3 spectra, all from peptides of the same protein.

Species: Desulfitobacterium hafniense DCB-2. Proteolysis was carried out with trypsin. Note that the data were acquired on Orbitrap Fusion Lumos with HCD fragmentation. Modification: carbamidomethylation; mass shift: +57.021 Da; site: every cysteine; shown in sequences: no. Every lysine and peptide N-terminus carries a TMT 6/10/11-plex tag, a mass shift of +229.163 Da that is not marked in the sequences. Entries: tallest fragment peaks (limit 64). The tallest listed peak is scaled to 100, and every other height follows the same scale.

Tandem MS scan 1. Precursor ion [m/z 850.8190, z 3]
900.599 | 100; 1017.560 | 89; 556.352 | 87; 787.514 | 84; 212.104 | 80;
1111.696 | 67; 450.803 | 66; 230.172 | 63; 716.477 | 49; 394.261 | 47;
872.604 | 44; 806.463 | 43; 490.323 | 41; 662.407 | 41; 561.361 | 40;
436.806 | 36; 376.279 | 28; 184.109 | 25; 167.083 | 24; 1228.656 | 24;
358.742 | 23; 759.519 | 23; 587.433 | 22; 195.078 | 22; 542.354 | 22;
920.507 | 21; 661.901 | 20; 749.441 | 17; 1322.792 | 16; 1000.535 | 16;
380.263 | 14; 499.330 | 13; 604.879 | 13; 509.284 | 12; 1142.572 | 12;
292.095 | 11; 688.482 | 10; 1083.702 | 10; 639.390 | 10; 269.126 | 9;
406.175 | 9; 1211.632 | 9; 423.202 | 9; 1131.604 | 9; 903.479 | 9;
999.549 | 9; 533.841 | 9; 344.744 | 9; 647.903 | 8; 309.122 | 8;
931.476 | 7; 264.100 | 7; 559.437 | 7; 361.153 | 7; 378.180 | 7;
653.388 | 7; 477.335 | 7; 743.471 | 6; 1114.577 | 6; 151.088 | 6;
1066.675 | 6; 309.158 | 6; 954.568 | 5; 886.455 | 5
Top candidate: KEALPNPNPNPNGSTANK - almost certain, 99%
Annotated peaks:
internal PN-28: 184.11
internal PN: 212.10
whole tag: 230.17
internal PNG: 269.13
internal PNP: 309.16
b2^2: 358.74
y1: 376.28
b3^2: 394.26
internal PNPN: 423.20
b4^2: 450.80
y2: 490.32
b5^2: 499.33
y8^2: 509.28
b6^2: 556.35
a1: 559.44
y3: 561.36
b1: 587.43
b7^2: 604.88
b8-17^2: 653.39
b8^2: 661.90
y4: 662.41
a2: 688.48
b2: 716.48
y5: 749.44
a3: 759.52
b3: 787.51
y6: 806.46
a4: 872.60
b4: 900.60
y7-17: 903.48
y7: 920.51
y8-18: 999.55
y8-17: 1000.54
y8: 1017.56
a6: 1083.70
b6: 1111.70
y9-17: 1114.58
y9: 1131.60
y10-17: 1211.63
y10: 1228.66
b8: 1322.79

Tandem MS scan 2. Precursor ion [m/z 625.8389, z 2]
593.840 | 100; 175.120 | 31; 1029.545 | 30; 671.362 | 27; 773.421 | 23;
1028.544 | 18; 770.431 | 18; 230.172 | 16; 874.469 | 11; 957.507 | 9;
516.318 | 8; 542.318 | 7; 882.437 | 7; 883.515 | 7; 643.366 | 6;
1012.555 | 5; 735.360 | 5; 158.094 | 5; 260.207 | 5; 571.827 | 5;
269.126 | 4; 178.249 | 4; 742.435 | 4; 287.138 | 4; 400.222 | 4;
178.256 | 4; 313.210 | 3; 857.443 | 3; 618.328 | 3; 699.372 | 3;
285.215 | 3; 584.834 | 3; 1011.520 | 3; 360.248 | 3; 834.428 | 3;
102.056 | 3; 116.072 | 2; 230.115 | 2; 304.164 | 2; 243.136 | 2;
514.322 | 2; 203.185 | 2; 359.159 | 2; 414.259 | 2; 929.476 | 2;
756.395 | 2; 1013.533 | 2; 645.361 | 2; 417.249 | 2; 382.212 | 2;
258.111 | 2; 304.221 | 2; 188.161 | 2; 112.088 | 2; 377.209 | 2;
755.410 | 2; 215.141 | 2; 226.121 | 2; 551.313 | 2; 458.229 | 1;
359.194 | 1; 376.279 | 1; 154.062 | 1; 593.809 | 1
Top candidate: M[Oxidation]TQEVLER - almost certain, 99%
Annotated peaks:
imm. E: 102.06
imm. R-17: 112.09
y1-17: 158.09
y1: 175.12
whole tag: 230.17
y2-17: 287.14
y2: 304.16
internal TQE: 359.16
b1: 377.21
y3-17: 400.22
b2-64: 414.26
y3: 417.25
internal TQEV: 458.23
y4: 516.32
b3-64: 542.32
precursor-64^2: 593.84
y5: 645.36
b4-64: 671.36
b4: 735.36
y6-18: 755.41
y6-17: 756.40
b5-64: 770.43
y6: 773.42
b5: 834.43
y7-17: 857.44
y7: 874.47
b6-64: 883.52
b7-64: 1012.56

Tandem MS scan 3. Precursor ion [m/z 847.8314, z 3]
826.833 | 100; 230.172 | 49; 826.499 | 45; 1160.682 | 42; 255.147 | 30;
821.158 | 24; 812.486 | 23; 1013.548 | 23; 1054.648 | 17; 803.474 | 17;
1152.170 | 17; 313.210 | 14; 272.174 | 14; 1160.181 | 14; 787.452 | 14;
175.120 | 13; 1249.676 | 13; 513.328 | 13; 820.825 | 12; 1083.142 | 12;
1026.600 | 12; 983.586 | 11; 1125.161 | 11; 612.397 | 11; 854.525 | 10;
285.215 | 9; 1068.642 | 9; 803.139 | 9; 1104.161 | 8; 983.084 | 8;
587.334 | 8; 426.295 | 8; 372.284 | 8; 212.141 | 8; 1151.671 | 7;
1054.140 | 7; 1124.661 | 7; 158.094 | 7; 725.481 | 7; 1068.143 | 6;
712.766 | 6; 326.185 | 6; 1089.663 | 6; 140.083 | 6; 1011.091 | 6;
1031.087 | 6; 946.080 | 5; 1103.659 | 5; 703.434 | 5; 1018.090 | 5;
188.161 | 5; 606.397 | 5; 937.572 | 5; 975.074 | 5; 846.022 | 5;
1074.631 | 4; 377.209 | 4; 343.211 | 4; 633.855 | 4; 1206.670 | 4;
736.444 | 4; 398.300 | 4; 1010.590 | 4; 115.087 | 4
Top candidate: M[Oxidation]LSVIEKPRPELSPFAPR - almost certain, 99%
Annotated peaks:
y1-17: 158.09
y1: 175.12
whole tag: 230.17
y2-17: 255.15
y2: 272.17
y3-17: 326.19
y3: 343.21
b1: 377.21
b2-64: 426.30
b3-64: 513.33
y5: 587.33
b4-64: 612.40
y11^2: 633.86
b5-64: 725.48
y7: 787.45
y12-18^2: 803.47
y12^2: 812.49
precursor-64^3: 826.50
precursor-64^3+i: 826.83
b6-64: 854.53
y15^2: 983.08
y15^2+i: 983.59
y9: 1013.55
b14-17^2: 1018.09
b14^2: 1026.60
y17-17^2: 1074.63
y17^2: 1083.14
y11-17: 1249.68

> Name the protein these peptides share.
Polyribonucleotide nucleotidyltransferase (pnp, B8FR00).

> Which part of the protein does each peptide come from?
MTQEVLER (1-8), MLSVIEKPRPELSPFAPR (542-559), KEALPNPNPNPNGSTANK (701-718).

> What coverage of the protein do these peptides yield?
Residues covered: 44; residues in the protein: 723; coverage: 6%.